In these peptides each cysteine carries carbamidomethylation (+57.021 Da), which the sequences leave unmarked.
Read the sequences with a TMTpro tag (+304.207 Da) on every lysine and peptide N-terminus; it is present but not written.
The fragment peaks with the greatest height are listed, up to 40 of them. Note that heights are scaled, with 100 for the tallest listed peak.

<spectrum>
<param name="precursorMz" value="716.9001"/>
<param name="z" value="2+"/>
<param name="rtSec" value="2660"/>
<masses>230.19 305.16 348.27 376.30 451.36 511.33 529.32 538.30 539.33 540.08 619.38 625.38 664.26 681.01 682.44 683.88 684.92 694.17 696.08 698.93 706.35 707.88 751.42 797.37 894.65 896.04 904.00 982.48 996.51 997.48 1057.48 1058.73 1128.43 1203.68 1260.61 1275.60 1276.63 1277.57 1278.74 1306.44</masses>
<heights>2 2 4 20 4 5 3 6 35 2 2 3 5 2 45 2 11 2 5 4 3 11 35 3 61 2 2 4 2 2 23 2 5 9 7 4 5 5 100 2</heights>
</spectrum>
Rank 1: AYPDGSSK
Est. probability: 0.99
Alternative assignments: n/a
Elemental formula: C51[13C]14H103N11[15N]4O20
Monoisotopic mass: 1431.7855 Da
Mass error: +0.1 ppm
Cleavages seen: 7 of 7
Protein: WD40 repeat-containing protein SMU1 (Smu1, Q3UKJ7)
Taxon: Mus musculus
Residues whose order the peaks leave open: none
Peak labels: 894.65 -> y6, 682.44 -> y4, 539.33 -> b2, 751.42 -> b4, 1057.48 -> y7, 376.30 -> b1, 707.88 -> precursor-H2O^2, 538.30 -> y2, 511.33 -> a2, 348.27 -> a1, 451.36 -> y1, 982.48 -> b7, 529.32 -> y7^2, 797.37 -> y5, 625.38 -> y3

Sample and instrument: Sampled organism(s): Mus musculus. Recorded for this sample: material: retina; mixed conditions: nine mouse strains at 4, 12 and 18 months, both sexes, plus pooled carrier channel. Protease: trypsin. Measured on Orbitrap Eclipse (CID). The fragment scans are low resolution (about ±0.5 m/z).